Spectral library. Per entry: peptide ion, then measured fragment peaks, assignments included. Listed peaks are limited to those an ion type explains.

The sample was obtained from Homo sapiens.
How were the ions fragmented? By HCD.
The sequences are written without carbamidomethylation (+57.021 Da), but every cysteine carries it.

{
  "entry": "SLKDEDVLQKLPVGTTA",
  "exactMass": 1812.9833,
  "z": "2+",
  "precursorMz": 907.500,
  "mz_values": [169.1338, 173.0921, 173.1288, 191.1029, 197.1290, 201.1235, 203.1031, 242.1500, 242.1868, 244.1290, 254.1506, 257.1613, 329.2189, 331.1617, 355.1981, 360.1034, 370.2455, 444.2458, 456.2453, 459.1729, 483.3295, 488.1998, 527.2833, 545.2934, 573.2887, 658.3777, 688.3157, 759.3875, 786.4730, 787.3849, 872.4786, 900.4713, 914.5306, 1027.6144, 1028.5308, 1156.6223, 1241.7145, 1251.6940, 1269.7047],
  "intensity_values": [218, 59, 258, 196, 152, 79, 60, 93, 57, 92, 154, 59, 62, 131, 197, 125, 148, 222, 127, 183, 92, 90, 155, 999, 168, 174, 186, 64, 172, 201, 54, 145, 79, 107, 159, 88, 76, 193, 293],
  "ann": ["int. PV-28", "y2-18", "a2", "y2", "int. PV", "b2", "int. TT", "int. LQ", "int. LK", "int. KD", "int. PVG", "int. QK", "b3", "y4-18", "int. PVGT", "int. DED", "int. LQK", "b4", "int. DVLQ", "int. DEDV", "int. LQKL", "int. KDED", "y6-18", "y6", "b5", "y7", "b6", "a7", "y8", "b7", "a8", "b8", "y9", "y10", "b9", "b10", "y12", "b11-18", "b11"]
}
Confidence: 0.99